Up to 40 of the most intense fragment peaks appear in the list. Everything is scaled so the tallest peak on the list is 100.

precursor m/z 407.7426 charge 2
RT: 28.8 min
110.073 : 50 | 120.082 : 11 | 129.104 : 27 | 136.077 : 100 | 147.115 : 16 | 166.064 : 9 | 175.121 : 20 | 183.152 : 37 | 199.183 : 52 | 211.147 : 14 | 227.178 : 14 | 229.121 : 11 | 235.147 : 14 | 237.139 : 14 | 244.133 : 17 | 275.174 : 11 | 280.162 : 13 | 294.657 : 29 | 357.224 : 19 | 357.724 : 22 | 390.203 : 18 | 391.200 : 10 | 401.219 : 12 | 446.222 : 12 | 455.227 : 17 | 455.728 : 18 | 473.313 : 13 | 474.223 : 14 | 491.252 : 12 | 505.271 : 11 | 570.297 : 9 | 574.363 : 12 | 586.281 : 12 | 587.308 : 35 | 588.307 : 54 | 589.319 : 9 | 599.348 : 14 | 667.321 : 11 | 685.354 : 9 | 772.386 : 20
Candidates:
#1 ILPTN(+0.98)GAK | 98%
Modifications: deamidation on N5
Precursor mass error: +13.5 ppm
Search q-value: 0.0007
Measured neutral mass: 813.471 Da
Residues whose order the peaks leave open: G6-A7
Fragment annotation:
110.073 : 50 [n/a] | 120.082 : 11 [n/a] | 129.104 : 27 [y1-H2O] | 136.077 : 100 [n/a] | 147.115 : 16 [y1] | 166.064 : 9 [n/a] | 175.121 : 20 [n/a] | 183.152 : 37 [n/a] | 199.183 : 52 [a2] | 211.147 : 14 [n/a] | 227.178 : 14 [b2] | 229.121 : 11 [n/a] | 235.147 : 14 [n/a] | 237.139 : 14 [n/a] | 244.133 : 17 [n/a] | 275.174 : 11 [y3] | 280.162 : 13 [n/a] | 294.657 : 29 [y6 2+] | 357.224 : 19 [n/a] | 357.724 : 22 [n/a] | 390.203 : 18 [y4] | 391.200 : 10 [n/a] | 401.219 : 12 [n/a] | 446.222 : 12 [n/a] | 455.227 : 17 [n/a] | 455.728 : 18 [n/a] | 473.313 : 13 [n/a] | 474.223 : 14 [y5-NH3] | 491.252 : 12 [y5] | 505.271 : 11 [n/a] | 570.297 : 9 [y6-H2O] | 574.363 : 12 [n/a] | 586.281 : 12 [n/a] | 587.308 : 35 [n/a] | 588.307 : 54 [y6] | 589.319 : 9 [n/a] | 599.348 : 14 [n/a] | 667.321 : 11 [n/a] | 685.354 : 9 [n/a] | 772.386 : 20 [n/a]

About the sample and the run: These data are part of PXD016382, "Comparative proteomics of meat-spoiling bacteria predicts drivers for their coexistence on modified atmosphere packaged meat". Sample conditions: material: bacterial cells; medium: meat simulation medium; time: exponential growth phase. Digestion enzyme: trypsin. These are HCD spectra acquired on Q Exactive HF-X.